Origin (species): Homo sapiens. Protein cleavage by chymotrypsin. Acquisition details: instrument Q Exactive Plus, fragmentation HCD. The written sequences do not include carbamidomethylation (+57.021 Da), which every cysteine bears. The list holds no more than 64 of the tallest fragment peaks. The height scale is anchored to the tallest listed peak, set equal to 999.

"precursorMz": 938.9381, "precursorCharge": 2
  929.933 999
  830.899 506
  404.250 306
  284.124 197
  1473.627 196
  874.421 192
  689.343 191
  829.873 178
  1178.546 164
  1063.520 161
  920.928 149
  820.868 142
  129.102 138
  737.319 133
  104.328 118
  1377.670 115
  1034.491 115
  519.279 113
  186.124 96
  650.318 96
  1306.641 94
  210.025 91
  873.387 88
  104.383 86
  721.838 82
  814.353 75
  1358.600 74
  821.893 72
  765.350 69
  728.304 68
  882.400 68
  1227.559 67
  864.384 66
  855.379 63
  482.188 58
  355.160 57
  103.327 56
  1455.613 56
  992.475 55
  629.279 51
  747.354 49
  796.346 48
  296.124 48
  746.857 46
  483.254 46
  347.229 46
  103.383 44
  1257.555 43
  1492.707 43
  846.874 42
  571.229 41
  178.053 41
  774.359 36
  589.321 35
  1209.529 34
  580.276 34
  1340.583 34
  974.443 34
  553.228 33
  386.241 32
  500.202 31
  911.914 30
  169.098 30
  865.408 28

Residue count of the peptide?
Number of residues: 18.

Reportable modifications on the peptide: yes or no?
Yes, report deamidation on N14.

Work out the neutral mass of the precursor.
1875.862 Da, i.e. (m/z − 1.00728) × 2.

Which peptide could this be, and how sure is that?
* ESPADAKDAARDMN[+0.9840]GKSL - secure, 99%

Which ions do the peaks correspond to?
- 169.098: int(PA)
- 186.124: int(GK)
- 284.124: int(PAD)
- 296.124: b_3-H2O+
- 347.229: y_3+
- 355.160: int(PADA)
- 386.241: y_4-H2O+
- 404.250: y_4+
- 482.188: b_5-H2O+
- 483.254: int(PADAK)
- 500.202: b_5+
- 519.279: y_5+
- 553.228: b_6-H2O+
- 571.229: b_6+
- 650.318: y_6+
- 689.343: y_13++
- 728.304: b_14-H2O++
- 737.319: b_14++
- 746.857: y_14++
- 747.354: y_14++ M+1
- 765.350: y_7+
- 796.346: b_8-H2O+
- 814.353: b_8+
- 820.868: b_16-H2O++
- 821.893: y_16-H2O++
- 829.873: b_16++
- 830.899: y_16++
- 864.384: b_17-H2O++
- 865.408: y_17-H2O++
- 873.387: b_17++
- 874.421: y_17++
- 929.933: p-H2O++
- 992.475: y_9+
- 1063.520: y_10+
- 1178.546: y_11+
- 1227.559: b_12+
- 1306.641: y_12+
- 1340.583: b_13-H2O+
- 1358.600: b_13+
- 1377.670: y_13+
- 1455.613: b_14-H2O+
- 1473.627: b_14+
- 1492.707: y_14+

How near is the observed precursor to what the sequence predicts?
The m/z should be 938.9389 in theory, so the error is -0.9 ppm.